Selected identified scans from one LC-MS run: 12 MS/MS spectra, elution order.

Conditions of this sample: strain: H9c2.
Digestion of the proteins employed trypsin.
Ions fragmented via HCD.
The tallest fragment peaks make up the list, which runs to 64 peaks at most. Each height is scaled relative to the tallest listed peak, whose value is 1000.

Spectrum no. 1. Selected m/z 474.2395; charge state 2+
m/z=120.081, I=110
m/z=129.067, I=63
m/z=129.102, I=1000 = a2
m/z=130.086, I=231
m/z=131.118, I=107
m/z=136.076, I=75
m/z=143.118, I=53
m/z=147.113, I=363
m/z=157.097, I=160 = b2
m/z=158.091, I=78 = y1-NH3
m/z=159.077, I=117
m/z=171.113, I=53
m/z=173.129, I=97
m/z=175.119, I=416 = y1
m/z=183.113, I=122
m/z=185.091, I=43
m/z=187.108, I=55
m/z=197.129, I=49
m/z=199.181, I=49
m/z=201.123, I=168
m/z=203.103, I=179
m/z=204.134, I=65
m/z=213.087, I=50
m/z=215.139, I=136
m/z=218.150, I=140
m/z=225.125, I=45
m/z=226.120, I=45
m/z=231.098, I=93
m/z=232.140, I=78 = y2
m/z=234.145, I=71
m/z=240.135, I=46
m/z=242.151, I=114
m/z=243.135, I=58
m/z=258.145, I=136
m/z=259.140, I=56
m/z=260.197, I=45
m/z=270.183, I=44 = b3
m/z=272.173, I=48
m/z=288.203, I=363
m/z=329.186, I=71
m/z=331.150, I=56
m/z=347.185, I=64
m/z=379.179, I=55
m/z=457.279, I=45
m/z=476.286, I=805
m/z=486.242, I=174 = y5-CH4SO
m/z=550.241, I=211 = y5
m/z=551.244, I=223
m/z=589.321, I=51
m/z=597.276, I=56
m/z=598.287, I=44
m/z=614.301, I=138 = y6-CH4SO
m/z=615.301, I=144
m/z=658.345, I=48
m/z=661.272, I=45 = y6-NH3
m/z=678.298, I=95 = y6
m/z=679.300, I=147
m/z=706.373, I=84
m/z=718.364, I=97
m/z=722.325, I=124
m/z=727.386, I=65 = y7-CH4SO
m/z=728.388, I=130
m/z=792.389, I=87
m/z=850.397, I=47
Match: GVLQGM[+15.9949]NGR, 98%
Theoretical neutral mass: 946.4654 Da | Bonds covered: 5 of 8 | Precursor neutral mass: 946.464 Da | Order not shown by the fragments: G1-V2, G5-N7

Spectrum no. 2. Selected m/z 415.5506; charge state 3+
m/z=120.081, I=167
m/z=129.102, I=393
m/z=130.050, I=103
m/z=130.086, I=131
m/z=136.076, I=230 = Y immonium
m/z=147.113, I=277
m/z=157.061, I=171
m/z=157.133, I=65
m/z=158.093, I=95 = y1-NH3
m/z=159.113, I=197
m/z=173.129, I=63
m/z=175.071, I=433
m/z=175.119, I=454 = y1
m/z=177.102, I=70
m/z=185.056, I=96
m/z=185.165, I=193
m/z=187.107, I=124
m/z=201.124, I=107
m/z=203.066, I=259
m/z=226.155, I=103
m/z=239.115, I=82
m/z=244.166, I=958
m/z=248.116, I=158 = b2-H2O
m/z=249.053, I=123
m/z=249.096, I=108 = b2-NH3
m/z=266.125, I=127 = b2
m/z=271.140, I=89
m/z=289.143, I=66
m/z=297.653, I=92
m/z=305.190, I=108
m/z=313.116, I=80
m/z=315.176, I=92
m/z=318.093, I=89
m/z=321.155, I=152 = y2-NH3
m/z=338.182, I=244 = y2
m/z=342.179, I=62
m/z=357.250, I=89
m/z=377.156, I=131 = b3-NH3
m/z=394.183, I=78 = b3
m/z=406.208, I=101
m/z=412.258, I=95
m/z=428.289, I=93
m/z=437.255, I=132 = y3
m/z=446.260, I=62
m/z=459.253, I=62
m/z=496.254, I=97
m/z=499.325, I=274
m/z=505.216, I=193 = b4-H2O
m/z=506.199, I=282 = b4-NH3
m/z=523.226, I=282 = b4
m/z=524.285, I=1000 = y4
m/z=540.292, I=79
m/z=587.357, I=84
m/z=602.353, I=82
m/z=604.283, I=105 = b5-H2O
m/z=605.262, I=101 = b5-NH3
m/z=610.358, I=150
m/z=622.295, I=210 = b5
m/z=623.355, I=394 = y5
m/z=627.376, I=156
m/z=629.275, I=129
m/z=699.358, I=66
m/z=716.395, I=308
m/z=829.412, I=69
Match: QHQEVVSVYR, 99%
Theoretical neutral mass: 1243.6309 Da | Bonds covered: 8 of 9 | Precursor neutral mass: 1243.630 Da | Order not shown by the fragments: Q1-H2

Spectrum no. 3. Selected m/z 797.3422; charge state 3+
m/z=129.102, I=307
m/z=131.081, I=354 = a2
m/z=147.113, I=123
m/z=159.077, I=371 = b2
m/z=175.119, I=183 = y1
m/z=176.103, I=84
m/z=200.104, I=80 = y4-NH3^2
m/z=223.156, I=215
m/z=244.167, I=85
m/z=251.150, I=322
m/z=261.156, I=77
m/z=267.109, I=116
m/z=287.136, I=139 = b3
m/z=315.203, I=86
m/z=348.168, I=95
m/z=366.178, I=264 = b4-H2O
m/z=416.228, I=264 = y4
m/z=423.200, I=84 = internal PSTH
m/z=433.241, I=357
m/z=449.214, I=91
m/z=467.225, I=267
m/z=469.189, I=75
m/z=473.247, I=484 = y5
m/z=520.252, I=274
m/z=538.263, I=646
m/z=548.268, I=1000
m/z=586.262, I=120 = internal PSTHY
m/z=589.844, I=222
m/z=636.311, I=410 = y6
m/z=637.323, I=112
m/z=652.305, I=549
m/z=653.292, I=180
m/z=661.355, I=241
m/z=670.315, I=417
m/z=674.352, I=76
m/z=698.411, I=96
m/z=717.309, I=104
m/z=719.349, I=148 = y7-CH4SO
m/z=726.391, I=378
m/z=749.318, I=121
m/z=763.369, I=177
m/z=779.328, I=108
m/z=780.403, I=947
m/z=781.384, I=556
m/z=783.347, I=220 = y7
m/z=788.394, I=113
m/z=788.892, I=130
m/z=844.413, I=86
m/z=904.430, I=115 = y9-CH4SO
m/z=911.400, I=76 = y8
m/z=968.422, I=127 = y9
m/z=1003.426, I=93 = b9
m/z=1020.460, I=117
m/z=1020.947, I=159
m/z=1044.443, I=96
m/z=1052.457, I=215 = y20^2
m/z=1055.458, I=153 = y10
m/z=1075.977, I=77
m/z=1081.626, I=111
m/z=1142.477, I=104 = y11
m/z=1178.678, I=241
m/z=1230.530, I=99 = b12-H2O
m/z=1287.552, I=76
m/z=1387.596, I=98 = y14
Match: SAQPSTHYMTGSSSGQM[+15.9949]YGPGSR, 99%
Theoretical neutral mass: 2389.0063 Da | Bonds covered: 12 of 22 | Precursor neutral mass: 2389.005 Da | Order not shown by the fragments: S1-A2, P4-M9, T10-S12, P20-S22

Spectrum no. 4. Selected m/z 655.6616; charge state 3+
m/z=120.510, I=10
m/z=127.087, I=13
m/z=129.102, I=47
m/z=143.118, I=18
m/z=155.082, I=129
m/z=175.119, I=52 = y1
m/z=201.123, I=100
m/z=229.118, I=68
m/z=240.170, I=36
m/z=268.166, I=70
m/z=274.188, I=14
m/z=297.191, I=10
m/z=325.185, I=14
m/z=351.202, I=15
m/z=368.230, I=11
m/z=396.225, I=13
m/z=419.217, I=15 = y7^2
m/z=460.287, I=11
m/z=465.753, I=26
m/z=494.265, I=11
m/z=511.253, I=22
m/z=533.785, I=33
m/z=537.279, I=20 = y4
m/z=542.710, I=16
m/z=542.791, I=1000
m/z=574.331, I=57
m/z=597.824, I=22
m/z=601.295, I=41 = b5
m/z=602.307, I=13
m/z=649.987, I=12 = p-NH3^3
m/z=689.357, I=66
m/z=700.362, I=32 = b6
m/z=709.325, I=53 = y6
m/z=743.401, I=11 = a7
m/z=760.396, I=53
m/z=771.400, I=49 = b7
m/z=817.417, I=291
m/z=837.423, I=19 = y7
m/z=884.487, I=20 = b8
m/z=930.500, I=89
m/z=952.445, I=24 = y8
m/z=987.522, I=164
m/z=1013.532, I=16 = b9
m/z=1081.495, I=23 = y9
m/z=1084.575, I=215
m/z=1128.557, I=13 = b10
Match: RDTVEVALEDKGDNTFR, 90%
Theoretical neutral mass: 1963.9599 Da | Bonds covered: 9 of 16 | Precursor neutral mass: 1963.963 Da | Order not shown by the fragments: R1-E5, G12-D13, N14-F16

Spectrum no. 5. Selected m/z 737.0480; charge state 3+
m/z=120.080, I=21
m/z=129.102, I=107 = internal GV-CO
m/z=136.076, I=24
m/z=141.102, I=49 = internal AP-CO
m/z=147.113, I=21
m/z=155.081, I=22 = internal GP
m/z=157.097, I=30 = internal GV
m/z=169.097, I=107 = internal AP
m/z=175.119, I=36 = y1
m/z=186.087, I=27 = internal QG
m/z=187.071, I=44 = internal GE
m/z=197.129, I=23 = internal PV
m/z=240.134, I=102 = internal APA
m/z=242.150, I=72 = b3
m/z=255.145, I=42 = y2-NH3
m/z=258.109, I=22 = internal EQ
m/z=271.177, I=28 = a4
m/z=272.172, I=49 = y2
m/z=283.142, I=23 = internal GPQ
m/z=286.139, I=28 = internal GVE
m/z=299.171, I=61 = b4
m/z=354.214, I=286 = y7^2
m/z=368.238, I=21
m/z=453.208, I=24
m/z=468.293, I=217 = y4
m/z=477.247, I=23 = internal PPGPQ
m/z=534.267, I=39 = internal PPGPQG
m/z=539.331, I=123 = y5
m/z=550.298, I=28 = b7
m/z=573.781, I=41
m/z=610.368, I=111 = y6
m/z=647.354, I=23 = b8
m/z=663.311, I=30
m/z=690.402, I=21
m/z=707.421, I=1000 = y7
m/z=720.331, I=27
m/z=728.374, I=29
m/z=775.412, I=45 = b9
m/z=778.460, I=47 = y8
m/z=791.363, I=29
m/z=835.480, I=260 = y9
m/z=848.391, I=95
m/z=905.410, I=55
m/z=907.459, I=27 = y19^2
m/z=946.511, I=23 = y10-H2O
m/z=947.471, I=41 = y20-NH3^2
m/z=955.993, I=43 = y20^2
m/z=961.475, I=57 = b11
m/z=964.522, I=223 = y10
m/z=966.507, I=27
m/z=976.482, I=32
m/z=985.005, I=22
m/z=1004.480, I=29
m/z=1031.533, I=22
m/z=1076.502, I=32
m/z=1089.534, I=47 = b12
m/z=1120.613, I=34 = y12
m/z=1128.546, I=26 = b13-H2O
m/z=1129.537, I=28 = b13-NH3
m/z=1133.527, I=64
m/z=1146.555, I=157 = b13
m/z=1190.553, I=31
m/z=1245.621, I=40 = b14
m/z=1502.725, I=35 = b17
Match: GAIGPPGPQGEQGVEGAPAAPVPR, 99%
Theoretical neutral mass: 2208.1287 Da | Bonds covered: 18 of 23 | Precursor neutral mass: 2208.122 Da | Order not shown by the fragments: G1-I3, P6-G7, G10-E11, P21-V22

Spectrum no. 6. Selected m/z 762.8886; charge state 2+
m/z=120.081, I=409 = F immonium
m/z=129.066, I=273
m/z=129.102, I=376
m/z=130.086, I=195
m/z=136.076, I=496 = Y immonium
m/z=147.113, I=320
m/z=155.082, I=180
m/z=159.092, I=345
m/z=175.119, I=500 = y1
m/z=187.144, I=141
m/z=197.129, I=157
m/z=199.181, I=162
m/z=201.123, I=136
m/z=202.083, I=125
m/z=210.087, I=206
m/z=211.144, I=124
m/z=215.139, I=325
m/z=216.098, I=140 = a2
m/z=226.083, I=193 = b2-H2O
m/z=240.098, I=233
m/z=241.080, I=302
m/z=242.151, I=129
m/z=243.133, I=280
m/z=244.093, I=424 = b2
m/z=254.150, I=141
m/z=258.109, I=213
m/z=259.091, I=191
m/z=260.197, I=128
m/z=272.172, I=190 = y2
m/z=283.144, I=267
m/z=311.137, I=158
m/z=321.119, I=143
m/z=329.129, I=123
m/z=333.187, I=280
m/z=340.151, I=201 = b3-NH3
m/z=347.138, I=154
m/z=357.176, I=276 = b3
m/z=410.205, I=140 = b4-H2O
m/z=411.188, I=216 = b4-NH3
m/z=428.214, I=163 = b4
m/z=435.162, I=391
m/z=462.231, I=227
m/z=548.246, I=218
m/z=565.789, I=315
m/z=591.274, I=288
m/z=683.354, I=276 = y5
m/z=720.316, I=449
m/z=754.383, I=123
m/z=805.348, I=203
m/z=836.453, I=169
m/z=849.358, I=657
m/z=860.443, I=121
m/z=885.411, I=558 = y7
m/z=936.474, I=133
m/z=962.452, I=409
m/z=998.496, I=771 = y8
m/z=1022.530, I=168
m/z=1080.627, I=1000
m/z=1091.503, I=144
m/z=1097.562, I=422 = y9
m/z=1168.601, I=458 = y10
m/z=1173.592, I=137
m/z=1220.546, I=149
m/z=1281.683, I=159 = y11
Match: QDIAVISDTYFPR, 99%
Theoretical neutral mass: 1523.7620 Da | Bonds covered: 8 of 12 | Precursor neutral mass: 1523.763 Da | Order not shown by the fragments: Q1-D2, S7-D8, T9-F11

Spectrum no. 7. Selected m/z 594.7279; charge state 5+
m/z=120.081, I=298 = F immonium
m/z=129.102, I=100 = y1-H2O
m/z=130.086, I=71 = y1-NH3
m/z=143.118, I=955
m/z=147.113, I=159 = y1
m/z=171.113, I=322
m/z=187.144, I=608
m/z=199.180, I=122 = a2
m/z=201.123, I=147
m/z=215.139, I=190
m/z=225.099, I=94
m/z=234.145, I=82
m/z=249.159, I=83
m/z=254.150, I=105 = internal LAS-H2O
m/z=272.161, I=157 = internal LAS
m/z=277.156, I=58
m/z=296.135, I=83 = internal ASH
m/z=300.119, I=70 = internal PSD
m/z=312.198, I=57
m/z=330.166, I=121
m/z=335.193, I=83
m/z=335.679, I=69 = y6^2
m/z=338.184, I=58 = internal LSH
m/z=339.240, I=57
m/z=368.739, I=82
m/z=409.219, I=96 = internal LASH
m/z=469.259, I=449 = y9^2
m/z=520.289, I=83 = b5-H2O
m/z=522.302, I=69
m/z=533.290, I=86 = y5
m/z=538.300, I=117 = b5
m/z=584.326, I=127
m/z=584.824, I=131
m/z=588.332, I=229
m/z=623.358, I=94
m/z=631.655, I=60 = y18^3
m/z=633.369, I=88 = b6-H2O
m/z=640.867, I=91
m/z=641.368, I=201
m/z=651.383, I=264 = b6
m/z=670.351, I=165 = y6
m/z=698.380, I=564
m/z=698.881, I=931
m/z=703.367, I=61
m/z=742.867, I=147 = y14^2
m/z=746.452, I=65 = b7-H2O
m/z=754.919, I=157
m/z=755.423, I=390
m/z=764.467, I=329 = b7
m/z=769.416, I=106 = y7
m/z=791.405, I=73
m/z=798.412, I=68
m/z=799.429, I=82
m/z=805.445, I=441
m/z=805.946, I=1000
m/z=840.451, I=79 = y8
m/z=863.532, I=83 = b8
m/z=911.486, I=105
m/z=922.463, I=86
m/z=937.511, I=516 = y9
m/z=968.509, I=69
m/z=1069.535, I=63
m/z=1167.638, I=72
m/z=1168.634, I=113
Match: LLSHSLLVTLASHLPSDFTPAVHASLDK, 90%
Theoretical neutral mass: 2968.6022 Da | Bonds covered: 12 of 27 | Precursor neutral mass: 2968.603 Da | Order not shown by the fragments: L1-S5, T9-L10, A11-L14, P15-T19, A24-D27

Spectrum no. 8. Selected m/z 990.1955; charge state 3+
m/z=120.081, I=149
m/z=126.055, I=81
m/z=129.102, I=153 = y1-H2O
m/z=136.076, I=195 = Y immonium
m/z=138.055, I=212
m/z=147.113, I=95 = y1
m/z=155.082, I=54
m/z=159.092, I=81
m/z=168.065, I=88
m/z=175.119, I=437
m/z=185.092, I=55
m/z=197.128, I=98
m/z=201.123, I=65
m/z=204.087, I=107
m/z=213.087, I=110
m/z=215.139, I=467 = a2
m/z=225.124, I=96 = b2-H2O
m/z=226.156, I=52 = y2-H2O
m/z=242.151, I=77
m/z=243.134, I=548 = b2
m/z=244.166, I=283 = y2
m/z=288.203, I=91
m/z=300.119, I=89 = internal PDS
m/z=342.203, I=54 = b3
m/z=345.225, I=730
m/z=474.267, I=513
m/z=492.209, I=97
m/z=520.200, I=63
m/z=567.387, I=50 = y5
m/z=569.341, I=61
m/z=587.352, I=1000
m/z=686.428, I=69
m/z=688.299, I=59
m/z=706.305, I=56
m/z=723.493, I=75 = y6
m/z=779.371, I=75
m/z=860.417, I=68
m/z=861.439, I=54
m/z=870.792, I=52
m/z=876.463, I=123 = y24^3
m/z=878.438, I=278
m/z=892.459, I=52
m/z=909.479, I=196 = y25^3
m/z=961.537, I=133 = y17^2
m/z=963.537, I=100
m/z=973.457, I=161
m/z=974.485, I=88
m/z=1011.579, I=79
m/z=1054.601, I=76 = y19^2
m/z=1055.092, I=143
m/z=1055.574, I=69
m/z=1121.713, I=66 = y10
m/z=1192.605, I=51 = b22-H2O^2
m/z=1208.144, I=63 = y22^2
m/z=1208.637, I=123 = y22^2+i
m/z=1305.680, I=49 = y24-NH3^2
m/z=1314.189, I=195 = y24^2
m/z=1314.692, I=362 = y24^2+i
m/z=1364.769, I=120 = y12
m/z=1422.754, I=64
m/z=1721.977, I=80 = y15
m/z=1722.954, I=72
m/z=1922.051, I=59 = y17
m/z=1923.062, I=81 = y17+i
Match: EIVPDSGYSVSIDEINEADLVRPLLPK, 90%
Theoretical neutral mass: 2967.5441 Da | Bonds covered: 12 of 26 | Precursor neutral mass: 2967.565 Da | Order not shown by the fragments: E1-I2, P4-D5, S6-Y8, S9-V10, S11-I12, D13-I15, N16-E17, A18-V21, P23-L25

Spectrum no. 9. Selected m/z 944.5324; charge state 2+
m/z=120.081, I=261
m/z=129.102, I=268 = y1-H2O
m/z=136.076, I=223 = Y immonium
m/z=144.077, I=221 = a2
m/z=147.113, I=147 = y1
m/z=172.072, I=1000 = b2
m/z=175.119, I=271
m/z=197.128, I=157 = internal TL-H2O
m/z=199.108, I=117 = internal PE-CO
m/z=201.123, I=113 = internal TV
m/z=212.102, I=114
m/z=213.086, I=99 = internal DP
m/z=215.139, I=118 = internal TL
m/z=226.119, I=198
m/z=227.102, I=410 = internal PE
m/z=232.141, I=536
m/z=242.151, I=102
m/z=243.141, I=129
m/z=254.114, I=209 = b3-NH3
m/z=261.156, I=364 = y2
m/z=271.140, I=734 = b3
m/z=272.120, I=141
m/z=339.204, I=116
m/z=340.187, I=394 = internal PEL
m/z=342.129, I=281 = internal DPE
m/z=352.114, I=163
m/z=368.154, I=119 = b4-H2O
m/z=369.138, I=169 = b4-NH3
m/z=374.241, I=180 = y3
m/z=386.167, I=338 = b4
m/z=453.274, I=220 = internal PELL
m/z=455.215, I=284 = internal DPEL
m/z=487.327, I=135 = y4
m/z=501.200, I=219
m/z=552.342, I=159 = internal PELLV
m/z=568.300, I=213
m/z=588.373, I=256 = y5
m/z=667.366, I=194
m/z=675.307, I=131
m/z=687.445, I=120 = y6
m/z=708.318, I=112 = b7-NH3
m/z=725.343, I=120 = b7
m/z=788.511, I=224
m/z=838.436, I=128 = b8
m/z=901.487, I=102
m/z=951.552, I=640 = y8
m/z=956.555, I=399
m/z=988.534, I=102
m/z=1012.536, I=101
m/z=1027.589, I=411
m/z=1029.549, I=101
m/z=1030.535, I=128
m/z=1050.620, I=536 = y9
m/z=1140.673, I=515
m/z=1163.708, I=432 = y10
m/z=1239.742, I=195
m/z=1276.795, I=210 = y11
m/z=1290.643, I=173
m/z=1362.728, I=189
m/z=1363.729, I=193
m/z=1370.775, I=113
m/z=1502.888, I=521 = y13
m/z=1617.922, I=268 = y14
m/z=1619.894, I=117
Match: NGVDPELLVYTVTLINK, 90%
Theoretical neutral mass: 1887.0353 Da | Bonds covered: 13 of 16 | Precursor neutral mass: 1887.050 Da | Order not shown by the fragments: N1-G2, P5-E6, Y10-T11

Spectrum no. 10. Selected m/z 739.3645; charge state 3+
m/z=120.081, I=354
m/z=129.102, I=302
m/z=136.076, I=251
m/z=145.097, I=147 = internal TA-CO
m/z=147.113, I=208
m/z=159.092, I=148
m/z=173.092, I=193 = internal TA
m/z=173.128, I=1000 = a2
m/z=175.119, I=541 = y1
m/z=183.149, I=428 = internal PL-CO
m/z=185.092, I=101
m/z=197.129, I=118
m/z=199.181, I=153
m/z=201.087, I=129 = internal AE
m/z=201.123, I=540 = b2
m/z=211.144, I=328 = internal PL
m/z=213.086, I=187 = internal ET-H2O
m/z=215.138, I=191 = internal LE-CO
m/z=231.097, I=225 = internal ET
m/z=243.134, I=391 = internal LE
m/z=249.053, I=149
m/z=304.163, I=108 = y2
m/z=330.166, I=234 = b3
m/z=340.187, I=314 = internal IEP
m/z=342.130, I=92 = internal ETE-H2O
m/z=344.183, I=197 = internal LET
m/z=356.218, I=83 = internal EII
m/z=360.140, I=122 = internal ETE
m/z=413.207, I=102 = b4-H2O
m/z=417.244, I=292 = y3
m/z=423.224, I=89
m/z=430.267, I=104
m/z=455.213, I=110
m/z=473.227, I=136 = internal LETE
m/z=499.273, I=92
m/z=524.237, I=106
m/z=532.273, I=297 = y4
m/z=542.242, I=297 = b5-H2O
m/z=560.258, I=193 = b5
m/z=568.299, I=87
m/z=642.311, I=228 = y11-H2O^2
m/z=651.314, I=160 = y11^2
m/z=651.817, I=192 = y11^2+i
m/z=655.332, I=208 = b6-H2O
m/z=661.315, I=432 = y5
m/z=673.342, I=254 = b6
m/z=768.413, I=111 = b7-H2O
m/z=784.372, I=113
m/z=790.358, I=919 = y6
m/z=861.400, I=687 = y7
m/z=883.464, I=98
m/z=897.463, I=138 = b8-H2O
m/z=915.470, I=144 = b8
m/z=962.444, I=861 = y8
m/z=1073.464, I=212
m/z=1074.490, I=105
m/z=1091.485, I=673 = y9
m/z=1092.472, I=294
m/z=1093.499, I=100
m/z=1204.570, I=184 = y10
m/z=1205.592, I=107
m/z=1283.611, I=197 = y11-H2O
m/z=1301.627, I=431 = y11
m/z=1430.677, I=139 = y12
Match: SLETEIIEPLETAEEDLER, 99%
Theoretical neutral mass: 2215.0744 Da | Bonds covered: 16 of 18 | Precursor neutral mass: 2215.072 Da | Order not shown by the fragments: S1-L2, T4-E5

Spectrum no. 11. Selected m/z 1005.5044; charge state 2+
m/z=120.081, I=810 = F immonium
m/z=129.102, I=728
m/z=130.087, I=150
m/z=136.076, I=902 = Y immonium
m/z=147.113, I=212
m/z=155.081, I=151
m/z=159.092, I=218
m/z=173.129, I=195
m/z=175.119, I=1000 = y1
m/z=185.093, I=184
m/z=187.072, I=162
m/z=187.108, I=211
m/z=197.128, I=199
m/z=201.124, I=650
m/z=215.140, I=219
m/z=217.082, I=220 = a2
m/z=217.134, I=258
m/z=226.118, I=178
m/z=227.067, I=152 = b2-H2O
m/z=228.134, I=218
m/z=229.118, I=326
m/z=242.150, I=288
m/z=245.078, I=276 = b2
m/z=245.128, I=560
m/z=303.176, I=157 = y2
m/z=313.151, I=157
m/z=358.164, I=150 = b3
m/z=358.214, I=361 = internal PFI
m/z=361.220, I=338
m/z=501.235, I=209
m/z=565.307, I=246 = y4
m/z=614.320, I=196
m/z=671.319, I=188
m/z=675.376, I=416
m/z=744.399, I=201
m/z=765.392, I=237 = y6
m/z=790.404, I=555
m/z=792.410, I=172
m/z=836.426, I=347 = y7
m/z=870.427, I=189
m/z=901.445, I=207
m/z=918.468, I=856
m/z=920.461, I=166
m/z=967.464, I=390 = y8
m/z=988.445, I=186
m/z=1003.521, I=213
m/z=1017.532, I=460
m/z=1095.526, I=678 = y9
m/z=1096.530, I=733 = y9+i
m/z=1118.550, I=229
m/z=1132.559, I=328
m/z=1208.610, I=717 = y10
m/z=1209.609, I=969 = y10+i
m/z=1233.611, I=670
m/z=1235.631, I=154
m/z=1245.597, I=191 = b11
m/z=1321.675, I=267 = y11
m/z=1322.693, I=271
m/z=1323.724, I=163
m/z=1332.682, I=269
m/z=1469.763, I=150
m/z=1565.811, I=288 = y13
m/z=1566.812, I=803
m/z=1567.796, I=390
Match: EDLSPFIIQMAAEYVQR, 99%
Theoretical neutral mass: 2008.9928 Da | Bonds covered: 12 of 16 | Precursor neutral mass: 2008.994 Da | Order not shown by the fragments: E1-D2, P5-F6, A12-E13, Y14-V15

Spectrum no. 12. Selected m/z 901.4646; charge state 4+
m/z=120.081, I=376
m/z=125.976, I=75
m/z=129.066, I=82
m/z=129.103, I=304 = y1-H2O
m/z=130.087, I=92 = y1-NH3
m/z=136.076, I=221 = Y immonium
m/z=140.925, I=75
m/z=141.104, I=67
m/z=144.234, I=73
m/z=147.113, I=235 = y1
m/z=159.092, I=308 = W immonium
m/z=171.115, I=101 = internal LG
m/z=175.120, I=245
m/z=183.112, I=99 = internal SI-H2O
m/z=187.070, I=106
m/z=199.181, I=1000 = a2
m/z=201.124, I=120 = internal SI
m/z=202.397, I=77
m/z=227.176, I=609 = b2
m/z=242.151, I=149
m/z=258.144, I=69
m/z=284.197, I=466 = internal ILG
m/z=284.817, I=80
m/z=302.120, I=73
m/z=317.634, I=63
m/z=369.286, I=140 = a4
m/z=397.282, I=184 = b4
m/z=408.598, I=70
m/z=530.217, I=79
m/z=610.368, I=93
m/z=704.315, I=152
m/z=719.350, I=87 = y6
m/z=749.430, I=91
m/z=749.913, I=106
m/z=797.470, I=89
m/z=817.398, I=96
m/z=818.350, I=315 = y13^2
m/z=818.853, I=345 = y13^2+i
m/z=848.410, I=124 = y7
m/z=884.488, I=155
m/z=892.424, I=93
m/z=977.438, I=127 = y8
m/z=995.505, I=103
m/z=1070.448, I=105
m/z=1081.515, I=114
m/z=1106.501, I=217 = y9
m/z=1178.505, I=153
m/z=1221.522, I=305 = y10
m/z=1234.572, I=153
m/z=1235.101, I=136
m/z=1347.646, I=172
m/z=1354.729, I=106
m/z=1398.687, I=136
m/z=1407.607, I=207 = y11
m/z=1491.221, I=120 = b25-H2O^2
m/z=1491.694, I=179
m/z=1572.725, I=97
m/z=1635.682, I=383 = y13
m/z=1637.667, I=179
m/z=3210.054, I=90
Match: LILGLIWTLILHYSISMPMWDEEEDEEAKK, 90%
Theoretical neutral mass: 3601.8088 Da | Bonds covered: 10 of 29 | Precursor neutral mass: 3601.829 Da | Order not shown by the fragments: L3-G4, L5-M17, P18-M19, D25-K29